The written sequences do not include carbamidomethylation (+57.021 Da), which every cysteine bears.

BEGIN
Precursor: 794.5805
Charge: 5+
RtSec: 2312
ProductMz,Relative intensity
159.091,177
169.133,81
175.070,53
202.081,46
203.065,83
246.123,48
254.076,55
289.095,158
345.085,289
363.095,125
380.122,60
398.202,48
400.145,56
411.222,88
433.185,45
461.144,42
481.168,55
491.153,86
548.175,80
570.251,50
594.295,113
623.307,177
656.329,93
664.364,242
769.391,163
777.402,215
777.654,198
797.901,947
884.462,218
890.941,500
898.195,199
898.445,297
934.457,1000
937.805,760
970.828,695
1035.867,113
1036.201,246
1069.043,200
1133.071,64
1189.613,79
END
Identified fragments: [(411.222, "y3 +YTK"), (664.364, "y6 +PGV"), (769.391, "y14++"), (797.901, "y15++ +G"), (890.941, "y16++ +W"), (594.295, "y16+++"), (934.457, "y17++ +S"), (623.307, "y17+++"), (656.329, "y18+++ +V"), (1069.043, "y20++ +GI"), (1133.071, "y21++ +Q"), (1189.613, "y22++ +L"), (1035.867, "y29+++"), (203.065, "b2 +DS"), (363.095, "b3 +C"), (491.153, "b4 +Q"), (548.175, "b5 +G"), (345.085, "b3-H2O"), (175.070, "a2"), (202.081, "internal SGG"), (289.095, "internal CQ"), (433.185, "internal CSGK"), (461.144, "internal CQGD"), (159.091, "imm W"), (1036.201, "y29+++ isotope")]
Proposed peptide: DSCQGDSGGPVVCSGKLQGIVSWGSGCAQKNKPGVYTK (0.90)
Modifications: only the fixed ones; Monoisotopic mass: 3967.8615 Da; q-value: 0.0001; From protein: Serine protease 1 (PRSS1, P00760); Observed mass: 3967.866 Da; Order taken from the database: D1-S2, D6-G9, P10-K16, G19-I20, S25-K32, P33-V35, Y36-K38

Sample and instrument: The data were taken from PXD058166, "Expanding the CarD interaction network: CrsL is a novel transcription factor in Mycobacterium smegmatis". The analysed material came from Mycolicibacterium smegmatis. Sample conditions: material: cells; genotype: ApeB-FLAG; treatment: anhydrotetracycline induction; dose: 10 ng/mL anhydrotetracycline; time: stationary phase (24 h); medium: Middlebrook 7H9 with 0.2% glycerol and 0.05% Tween 80; extract: anti-FLAG immunoprecipitation eluate. The proteins underwent trypsin digestion. Peptides were fragmented with HCD and the spectra were recorded on Orbitrap Fusion Lumos.